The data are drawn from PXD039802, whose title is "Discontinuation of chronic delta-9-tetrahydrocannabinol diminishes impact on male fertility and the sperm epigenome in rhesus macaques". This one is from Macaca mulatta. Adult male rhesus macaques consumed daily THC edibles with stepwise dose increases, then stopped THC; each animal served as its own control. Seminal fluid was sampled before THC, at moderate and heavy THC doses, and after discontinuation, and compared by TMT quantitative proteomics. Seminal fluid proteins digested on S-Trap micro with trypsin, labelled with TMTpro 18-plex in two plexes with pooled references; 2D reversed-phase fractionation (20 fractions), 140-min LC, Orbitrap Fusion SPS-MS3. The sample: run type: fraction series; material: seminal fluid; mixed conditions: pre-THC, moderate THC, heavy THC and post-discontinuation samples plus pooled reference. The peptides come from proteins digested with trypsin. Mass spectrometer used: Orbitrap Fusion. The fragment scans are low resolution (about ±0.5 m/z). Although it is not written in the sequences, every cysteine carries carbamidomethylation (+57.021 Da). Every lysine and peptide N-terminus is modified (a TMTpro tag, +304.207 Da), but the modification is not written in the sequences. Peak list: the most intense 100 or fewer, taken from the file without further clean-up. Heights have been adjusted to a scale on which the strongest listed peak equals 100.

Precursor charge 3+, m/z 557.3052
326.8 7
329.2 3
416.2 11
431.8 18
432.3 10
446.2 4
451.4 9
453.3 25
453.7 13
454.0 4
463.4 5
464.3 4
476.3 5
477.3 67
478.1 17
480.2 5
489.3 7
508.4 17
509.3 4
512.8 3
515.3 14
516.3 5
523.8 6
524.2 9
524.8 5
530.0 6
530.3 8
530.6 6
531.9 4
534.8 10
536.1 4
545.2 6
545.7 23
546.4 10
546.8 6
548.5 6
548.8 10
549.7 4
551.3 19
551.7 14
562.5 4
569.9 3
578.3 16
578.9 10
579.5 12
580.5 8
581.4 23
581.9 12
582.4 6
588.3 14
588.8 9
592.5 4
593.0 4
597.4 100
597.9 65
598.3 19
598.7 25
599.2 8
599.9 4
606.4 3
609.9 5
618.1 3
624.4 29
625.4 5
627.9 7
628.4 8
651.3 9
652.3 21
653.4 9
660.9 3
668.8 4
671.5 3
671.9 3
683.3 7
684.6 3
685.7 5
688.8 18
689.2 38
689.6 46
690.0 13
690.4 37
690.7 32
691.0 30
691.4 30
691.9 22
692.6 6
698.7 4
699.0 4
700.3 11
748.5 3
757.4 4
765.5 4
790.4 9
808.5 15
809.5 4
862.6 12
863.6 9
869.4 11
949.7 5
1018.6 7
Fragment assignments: 329.2 y3 +GPR, 416.2 y4 +S, 515.3 y5 +V, 652.3 y6 +H, 326.8 y6++, 765.5 y7 +I, 862.6 y8 +P, 431.8 y8++, 523.8 y10++ +PS, 597.4 y11++ +F, 477.3 b2 +GD, 624.4 b3 +F, 808.5 b5 +PS, 453.3 b6++ +P, 1018.6 b7 +I, 578.3 b8++ +H, 627.9 b9++ +V, 671.5 b10++ +S, 790.4 b5-H2O, 691.0 b11-H2O++, 551.3 p-H2O+++, 478.1 b2 13C, 516.3 y5 13C, 625.4 b3 13C, 653.4 y6 13C, 809.5 b5 13C
Interpretation: GDFPSPIHVSGPR
Match probability: 0.99
Modified residues: only the fixed ones | Matched intensity: 37% | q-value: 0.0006 | Order not fixed by the main ion series: G1-D2, P4-S5, G11-R13